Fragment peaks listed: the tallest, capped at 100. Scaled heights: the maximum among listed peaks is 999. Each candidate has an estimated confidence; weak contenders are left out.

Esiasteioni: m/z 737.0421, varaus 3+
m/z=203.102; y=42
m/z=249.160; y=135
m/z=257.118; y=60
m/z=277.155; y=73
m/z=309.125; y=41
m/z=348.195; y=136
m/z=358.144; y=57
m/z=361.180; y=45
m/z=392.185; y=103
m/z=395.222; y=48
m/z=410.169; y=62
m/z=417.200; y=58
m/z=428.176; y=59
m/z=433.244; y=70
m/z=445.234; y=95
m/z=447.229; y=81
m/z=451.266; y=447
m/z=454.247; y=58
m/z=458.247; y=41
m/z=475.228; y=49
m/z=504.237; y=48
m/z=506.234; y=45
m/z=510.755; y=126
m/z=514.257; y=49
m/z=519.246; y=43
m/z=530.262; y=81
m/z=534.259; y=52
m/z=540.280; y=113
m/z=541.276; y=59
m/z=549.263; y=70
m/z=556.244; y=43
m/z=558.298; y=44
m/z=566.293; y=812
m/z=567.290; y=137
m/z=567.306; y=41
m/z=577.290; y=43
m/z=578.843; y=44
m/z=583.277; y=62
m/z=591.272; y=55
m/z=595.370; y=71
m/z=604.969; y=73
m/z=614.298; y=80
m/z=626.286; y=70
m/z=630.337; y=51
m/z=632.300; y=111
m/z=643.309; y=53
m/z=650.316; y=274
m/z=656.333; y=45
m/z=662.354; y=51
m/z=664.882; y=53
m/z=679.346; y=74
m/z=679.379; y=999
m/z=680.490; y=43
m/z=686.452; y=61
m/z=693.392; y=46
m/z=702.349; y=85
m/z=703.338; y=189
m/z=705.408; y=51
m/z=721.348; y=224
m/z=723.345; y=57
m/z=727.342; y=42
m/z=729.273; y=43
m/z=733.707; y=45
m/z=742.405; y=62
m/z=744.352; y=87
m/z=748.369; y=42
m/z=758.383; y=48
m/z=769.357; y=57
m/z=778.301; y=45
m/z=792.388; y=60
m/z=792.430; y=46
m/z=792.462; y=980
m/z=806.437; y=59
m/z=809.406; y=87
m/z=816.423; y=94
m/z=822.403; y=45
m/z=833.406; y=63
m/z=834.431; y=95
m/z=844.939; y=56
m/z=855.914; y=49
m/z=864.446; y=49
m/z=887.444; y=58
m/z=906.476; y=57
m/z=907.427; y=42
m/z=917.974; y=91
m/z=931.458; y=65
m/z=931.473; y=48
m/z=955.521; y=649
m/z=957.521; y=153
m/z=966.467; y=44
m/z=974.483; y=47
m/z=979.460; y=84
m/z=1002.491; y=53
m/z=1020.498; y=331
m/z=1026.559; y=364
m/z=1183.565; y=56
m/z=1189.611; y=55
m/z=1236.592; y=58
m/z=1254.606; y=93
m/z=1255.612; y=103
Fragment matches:
mz,ion
249.160,a2
277.155,b2
447.229,b4-H2O
451.266,y3
504.237,b5-H2O
549.263,y4-NH3
566.293,y4
632.300,b6-H2O
650.316,b6
662.354,y5-NH3
679.346,y11-H2O 2+
679.379,y5
703.338,b7-H2O
721.348,b7
792.462,y6
806.437,a8
816.423,b8-H2O
834.431,b8
864.446,y15-NH3 2+
955.521,y7
1002.491,b10-H2O
1020.498,b10
1026.559,y8
1183.565,b11
1189.611,y9
1236.592,b12-H2O
1254.606,b12
1255.612,b12 M+1
Proposed peptide: YLTSGQALADYAYLLDYIR
ID confidence: 99%
Other possibilities: n/a
PTMs: none
Molecular formula: C103H153N23O31
Error: -2.6 ppm
Explained intensity: 60%
Stretches of unproven order: Y1-L2, T3-Q6, A9-D10, Y17-R19

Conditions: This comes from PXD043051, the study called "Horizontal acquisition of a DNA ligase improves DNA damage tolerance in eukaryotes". The sample was prepared from Adineta vaga. Sample details: material: whole animal soluble protein extract. Enzyme used for proteolysis: trypsin. Instrument = timsTOF Pro.